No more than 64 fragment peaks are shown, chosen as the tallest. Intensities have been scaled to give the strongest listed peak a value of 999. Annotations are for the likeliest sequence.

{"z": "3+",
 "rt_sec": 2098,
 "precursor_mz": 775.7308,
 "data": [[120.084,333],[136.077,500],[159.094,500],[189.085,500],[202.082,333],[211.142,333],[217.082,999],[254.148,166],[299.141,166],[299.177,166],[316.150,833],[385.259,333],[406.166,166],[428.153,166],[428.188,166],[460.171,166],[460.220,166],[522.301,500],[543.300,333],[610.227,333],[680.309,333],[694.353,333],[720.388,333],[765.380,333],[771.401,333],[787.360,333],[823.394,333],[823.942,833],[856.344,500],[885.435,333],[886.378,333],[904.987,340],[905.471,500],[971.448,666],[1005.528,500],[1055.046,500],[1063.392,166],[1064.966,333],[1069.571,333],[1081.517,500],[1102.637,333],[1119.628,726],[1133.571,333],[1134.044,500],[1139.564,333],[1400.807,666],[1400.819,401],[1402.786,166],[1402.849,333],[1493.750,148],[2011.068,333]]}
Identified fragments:
y3: 385.259
y9: 1119.628
y12: 1400.819
y15(2+): 904.987
y17(2+): 1005.528
y18(2+): 1055.046
b2: 217.082
b3: 316.150
y9-NH3: 1102.637
a2: 189.085
imm(Y): 136.077
imm(W): 159.094
Possible identities:
#1 SEVSNYNMPAIWLLNAHIPR, probability 0.90
Modifications: none
Chemical formula: C105H161N29O29S
Monoisotopic mass: 2324.1736 Da
Matched intensity: 33%
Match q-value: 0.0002
Precursor neutral mass: 2324.171 Da

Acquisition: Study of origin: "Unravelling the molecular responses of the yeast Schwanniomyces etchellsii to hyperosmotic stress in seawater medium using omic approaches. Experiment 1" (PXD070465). Experimental condition: organism: Schwanniomyces etchellsii; strain: CECT 11406; material: yeast cells. The proteins underwent trypsin digestion. The instrument was TripleTOF 6600+.